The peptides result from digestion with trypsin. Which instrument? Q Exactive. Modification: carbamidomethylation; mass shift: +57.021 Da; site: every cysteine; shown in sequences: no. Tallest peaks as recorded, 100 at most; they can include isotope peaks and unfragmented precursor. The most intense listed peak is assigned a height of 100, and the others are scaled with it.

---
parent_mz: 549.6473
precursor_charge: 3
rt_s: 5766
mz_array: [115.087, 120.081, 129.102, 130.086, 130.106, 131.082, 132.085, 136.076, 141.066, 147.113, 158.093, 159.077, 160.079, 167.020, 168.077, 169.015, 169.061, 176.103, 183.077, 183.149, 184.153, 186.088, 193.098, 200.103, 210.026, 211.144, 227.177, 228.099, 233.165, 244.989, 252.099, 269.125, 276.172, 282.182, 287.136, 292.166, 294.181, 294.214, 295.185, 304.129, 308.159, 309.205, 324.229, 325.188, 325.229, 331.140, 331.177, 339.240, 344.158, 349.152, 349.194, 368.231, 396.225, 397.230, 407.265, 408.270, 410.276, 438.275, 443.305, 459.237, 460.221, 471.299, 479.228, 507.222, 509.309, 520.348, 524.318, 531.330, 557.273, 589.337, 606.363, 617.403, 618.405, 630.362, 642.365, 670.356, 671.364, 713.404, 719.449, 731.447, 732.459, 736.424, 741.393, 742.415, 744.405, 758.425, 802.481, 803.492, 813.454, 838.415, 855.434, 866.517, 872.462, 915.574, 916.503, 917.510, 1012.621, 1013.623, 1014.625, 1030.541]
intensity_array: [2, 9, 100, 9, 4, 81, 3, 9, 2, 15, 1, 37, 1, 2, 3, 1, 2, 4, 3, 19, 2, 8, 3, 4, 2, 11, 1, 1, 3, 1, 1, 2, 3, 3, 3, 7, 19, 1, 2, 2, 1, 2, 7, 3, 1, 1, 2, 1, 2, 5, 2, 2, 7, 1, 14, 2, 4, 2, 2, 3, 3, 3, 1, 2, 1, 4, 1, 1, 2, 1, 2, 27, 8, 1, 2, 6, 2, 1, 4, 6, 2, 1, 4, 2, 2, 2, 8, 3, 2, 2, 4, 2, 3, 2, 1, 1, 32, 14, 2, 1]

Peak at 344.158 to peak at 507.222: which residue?
Here the gap is 163.064, a match for tyrosine (Y) with its residue mass of 163.063.

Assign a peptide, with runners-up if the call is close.
* SAQGYKPIANPILFK: secure, 99%

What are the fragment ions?
120.081 Imm-F, 129.102 y1-H2O, 130.086 y1-NH3, 130.106 y1-H2O isotope, 131.082 a2, 132.085 a2 isotope, 136.076 Imm-Y, 141.066 b2-H2O, 147.113 y1, 158.093 internal QG-CO, 159.077 b2, 160.079 b2 isotope, 183.149 internal PI-CO, 184.153 internal PI-CO isotope, 186.088 internal QG, 200.103 internal AQ, 211.144 internal PI, 227.177 internal IL, 269.125 b3-H2O, 276.172 y2-H2O, 282.182 internal PIA, 287.136 b3, 292.166 internal YK, 294.181 y2, 295.185 y2 isotope, 309.205 y5++, 324.229 internal PIL, 325.188 internal NPI, 325.229 internal PIL isotope, 339.240 internal KPI, 344.158 b4, 349.152 internal QGY, 396.225 internal PIAN, 397.230 internal PIAN isotope, 407.265 y3, 408.270 y3 isotope, 410.276 internal KPIA, 438.275 internal NPIL, 471.299 internal PILF, 479.228 a5, 507.222 b5, 520.348 y4, 606.363 internal PIANPI, 617.403 y5, 618.405 y5 isotope, 731.447 y6, 736.424 y13-NH3++, 742.415 b14-NH3++, 802.481 y7, 915.574 y8, 916.503 b9, 917.510 b9 isotope, 1012.621 y9, 1013.623 y9 isotope, 1014.625 y9 2nd isotope, 1030.541 b10